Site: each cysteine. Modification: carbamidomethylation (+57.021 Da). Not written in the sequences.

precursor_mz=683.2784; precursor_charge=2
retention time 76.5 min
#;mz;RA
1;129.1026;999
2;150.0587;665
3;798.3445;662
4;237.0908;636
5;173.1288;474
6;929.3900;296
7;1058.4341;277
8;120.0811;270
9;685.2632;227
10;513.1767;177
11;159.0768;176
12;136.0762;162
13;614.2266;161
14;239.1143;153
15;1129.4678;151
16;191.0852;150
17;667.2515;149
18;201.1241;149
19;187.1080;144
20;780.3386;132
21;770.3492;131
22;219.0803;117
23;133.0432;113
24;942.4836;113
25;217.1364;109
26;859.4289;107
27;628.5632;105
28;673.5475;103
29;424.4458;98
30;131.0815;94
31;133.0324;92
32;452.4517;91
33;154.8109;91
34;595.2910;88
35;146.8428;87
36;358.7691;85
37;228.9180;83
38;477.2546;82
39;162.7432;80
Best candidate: DEMHTALMEASM [99%]
Modifications: none
Formula: C54H88N14O21S3
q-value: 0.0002
Source protein: Ankyrin repeat domain-containing protein 17 isoform X1 (LOC113496677, A0A7E5VUF2)
Protein's organism: Trichoplusia ni
Neutral mass: 1364.542 Da
Fragment assignments: [(150.0587, "y_1"), (237.0908, "y_2"), (513.1767, "b_4"), (614.2266, "b_5"), (685.2632, "b_6"), (798.3445, "b_7"), (929.3900, "b_8"), (1058.4341, "b_9"), (1129.4678, "b_10"), (219.0803, "y_2-H2O"), (667.2515, "b_6-H2O"), (780.3386, "b_7-H2O"), (770.3492, "a_7"), (131.0815, "int AS-CO"), (159.0768, "int AS"), (239.1143, "int HT")]

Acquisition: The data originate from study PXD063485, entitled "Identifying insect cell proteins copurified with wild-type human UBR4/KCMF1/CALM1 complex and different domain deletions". The sample material stems from Trichoplusia ni. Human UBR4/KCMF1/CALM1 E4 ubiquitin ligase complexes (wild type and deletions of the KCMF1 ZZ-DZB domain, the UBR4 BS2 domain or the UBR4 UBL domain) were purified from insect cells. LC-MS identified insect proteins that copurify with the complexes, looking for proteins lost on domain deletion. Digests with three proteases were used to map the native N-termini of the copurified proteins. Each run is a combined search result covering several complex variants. Conditions of this sample: strain: High Five cells; material: purified recombinant human UBR4/KCMF1/CALM1 complex with copurified insect proteins; extract: HisTrap affinity and size-exclusion purification. Proteins were digested with Asp-N. Instrument and fragmentation method: Orbitrap Exploris 480, HCD.